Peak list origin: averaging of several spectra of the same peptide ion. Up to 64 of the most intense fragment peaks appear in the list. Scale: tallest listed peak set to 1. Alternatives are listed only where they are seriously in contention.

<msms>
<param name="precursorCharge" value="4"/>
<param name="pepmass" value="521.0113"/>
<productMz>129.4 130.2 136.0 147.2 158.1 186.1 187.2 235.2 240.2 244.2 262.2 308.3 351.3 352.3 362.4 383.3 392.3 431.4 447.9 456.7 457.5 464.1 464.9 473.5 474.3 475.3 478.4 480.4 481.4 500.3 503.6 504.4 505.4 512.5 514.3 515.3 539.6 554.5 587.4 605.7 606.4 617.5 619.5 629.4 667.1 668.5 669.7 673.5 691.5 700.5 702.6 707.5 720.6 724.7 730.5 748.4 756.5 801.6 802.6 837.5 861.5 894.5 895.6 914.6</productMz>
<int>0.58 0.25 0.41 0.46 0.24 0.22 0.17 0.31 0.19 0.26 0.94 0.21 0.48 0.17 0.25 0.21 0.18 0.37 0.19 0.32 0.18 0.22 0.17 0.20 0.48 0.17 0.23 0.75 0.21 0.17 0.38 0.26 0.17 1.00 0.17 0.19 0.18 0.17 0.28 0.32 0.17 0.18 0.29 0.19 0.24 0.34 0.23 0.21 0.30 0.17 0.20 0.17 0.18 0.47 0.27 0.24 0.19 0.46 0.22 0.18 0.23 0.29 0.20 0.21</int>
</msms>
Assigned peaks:
y1	147.2
y3	383.3
y4	480.4
y5	617.5
y6	730.5
y8	914.6
y9(2+)	539.6
y10(2+)	619.5
y12(2+)	720.6
b2	186.1
b5	500.3
a2 or b3(2+)	158.1
y7 or b15(2+)	801.6
imm Y	136.0
y4+i	481.4
Best candidate: NAEQGAATTC(cam)YLALHPHVK
Estimated probability: 99%
Calculated monoisotopic mass: 2080.0160 Da
Backbone bonds with an ion: 11 of 18

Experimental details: The analysed material came from Zea mays. Fragmentation was done with HCD. Fragment m/z values are accurate only to about 0.5.